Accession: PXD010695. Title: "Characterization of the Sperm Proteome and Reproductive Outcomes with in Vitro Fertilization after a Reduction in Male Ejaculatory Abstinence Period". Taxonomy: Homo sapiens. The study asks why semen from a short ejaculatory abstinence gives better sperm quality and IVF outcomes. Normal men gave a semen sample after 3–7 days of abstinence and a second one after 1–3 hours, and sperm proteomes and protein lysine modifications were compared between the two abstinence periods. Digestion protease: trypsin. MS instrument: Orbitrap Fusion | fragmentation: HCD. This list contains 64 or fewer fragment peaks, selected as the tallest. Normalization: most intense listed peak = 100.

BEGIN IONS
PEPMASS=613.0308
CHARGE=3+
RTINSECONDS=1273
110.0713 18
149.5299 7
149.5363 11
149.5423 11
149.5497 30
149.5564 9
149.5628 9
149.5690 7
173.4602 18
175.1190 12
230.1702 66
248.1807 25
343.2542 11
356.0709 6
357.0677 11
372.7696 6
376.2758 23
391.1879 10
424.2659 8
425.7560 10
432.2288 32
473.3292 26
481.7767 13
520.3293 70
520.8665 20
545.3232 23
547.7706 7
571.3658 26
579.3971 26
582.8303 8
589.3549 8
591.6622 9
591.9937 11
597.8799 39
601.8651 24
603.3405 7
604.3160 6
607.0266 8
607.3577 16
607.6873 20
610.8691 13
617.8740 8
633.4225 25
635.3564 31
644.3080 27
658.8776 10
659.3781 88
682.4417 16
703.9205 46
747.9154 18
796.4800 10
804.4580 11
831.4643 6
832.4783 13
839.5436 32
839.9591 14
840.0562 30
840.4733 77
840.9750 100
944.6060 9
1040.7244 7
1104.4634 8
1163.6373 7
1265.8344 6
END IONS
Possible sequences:
* [TMT6plex]-LMEK[TMT6plex]EIN[Deamidated]GSK[TMT6plex] [0.99]
Calculated monoisotopic mass: 1836.0635 Da | Intensity explained: 31% | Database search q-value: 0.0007 | Source protein: Atlastin-3 (ATL3, Q6DD88) | Residues: 306-315
Peak identities: 230.1702 is whole tag, 343.2542 is b1, 376.2758 is y1, 520.3293 is y3, 545.3232 is b5++, 601.8651 is b6++, 603.3405 is b3, 607.0266 is precursor-H2O+++, 607.3577 is precursor-NH3+++, 607.6873 is precursor-NH3+++ M+1, 617.8740 is y7++, 635.3564 is y4, 659.3781 is b7++, 747.9154 is y9++